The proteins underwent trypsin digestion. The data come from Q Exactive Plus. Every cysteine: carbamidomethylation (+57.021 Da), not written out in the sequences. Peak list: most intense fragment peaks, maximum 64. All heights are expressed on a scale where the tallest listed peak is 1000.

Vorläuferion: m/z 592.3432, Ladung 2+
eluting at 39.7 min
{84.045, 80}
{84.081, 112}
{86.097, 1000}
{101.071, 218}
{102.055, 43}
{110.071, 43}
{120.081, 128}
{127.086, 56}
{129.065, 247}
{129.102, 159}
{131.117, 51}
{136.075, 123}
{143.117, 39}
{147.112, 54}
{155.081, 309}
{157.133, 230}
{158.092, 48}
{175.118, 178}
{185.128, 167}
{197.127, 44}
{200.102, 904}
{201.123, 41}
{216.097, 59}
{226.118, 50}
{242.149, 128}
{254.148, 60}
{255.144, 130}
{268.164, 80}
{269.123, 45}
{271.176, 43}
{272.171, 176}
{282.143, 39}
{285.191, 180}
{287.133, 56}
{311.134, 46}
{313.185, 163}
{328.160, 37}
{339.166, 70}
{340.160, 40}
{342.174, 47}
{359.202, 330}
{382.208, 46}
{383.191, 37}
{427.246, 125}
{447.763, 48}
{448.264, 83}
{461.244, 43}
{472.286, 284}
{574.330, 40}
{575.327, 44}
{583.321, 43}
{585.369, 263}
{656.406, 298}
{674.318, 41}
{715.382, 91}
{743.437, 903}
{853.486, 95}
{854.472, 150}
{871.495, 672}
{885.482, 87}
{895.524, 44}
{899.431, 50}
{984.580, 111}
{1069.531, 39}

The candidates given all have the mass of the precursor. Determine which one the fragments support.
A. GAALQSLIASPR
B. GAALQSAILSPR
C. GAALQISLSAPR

Answer: B

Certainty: 99%
Interpreted peaks:
84.045,imm Q-NH3
86.097,imm L/I
101.071,a2
129.065,b2
157.133,int. AL-CO
158.092,y1-NH3
175.118,y1
185.128,int. AL
200.102,b3
201.123,int. LS
216.097,int. QS
242.149,int. LQ
255.144,y2-NH3
269.123,int. QSA-H2O
272.171,y2
285.191,a4
287.133,int. QSA
313.185,b4
342.174,y3-NH3
359.202,y3
427.246,y8-H2O++
472.286,y4
585.369,y5
656.406,y6
743.437,y7
853.486,y8-H2O
854.472,y8-NH3
871.495,y8
984.580,y9